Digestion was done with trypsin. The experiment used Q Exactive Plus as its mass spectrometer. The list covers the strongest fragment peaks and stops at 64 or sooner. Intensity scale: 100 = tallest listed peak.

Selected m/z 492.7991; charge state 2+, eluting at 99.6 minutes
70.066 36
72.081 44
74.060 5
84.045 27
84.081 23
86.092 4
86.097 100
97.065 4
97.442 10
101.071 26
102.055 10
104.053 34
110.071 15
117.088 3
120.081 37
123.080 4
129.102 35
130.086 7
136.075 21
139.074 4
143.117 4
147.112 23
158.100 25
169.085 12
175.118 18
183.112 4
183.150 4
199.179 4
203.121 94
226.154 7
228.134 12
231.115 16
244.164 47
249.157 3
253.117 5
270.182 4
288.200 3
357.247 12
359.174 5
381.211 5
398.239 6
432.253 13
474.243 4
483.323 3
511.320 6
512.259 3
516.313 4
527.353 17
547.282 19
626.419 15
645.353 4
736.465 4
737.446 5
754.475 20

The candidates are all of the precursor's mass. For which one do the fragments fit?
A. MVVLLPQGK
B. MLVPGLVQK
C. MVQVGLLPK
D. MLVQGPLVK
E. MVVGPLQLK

C (MVQVGLLPK). Ion matches (b and y): 3 for A, 2 for B, 8 for C, 1 for D and 3 for E.

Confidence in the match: almost certain, 99%
Annotation: 86.10 is imm L/I; 203.12 is a2; 244.16 is y2; 72.08 is imm V; 70.07 is imm P; 129.10 is y1-H2O; 104.05 is imm M; 84.05 is imm Q-NH3; 101.07 is imm Q; 84.08 is imm K-NH3; 147.11 is y1; 754.48 is y7; 527.35 is y5; 231.12 is b2; 626.42 is y6; 357.25 is y3; 228.13 is int. VQ; 226.15 is y2-H2O; 130.09 is y1-NH3; 398.24 is int. QVGL; 737.45 is y7-NH3; 359.17 is b3